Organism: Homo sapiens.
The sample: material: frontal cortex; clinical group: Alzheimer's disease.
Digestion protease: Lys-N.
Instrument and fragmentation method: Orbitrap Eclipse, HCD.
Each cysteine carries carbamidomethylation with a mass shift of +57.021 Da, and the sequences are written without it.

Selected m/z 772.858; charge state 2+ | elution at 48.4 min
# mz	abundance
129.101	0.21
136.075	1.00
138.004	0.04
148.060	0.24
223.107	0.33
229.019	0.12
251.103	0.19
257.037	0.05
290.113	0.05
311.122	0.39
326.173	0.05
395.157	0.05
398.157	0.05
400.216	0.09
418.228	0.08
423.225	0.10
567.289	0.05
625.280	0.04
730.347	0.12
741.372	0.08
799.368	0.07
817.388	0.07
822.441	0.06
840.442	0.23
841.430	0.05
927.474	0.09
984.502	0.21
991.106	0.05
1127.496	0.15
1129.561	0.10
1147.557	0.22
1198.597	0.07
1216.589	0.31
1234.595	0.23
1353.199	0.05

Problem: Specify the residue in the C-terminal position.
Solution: E (glutamate).

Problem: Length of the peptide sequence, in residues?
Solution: Residue count: 14.

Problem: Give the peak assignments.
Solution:
y1+: 148.060
y2+: 311.122
y3+: 398.157
y10+: 1127.496
b4+: 418.228
b7+: 741.372
b8+: 840.442
b9+: 927.474
b10+: 984.502
b11+: 1147.557
b12+: 1234.595
b4-H2O+: 400.216
b8-H2O+: 822.441
b11-H2O+: 1129.561
b12-H2O+: 1216.589
int. YS-CO: 223.107
int. YS: 251.103
int. SGYS: 395.157
int. PPEV: 423.225
imm. Y: 136.075

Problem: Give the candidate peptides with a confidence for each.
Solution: KTTSPPEVSGYSYE (prob. 0.99)

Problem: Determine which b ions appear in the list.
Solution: b4, b7, b8, b9, b10, b11 and b12.

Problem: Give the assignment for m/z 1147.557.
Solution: The ion observed at m/z 1147.557 is b11+. It represents the first 11 residues (KTTSPPEVSGY), charge 1+.

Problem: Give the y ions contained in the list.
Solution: y1, y2, y3 and y10.

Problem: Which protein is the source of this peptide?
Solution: Microtubule-associated protein 1B (MAP1B, P46821), residues 1962 to 1975.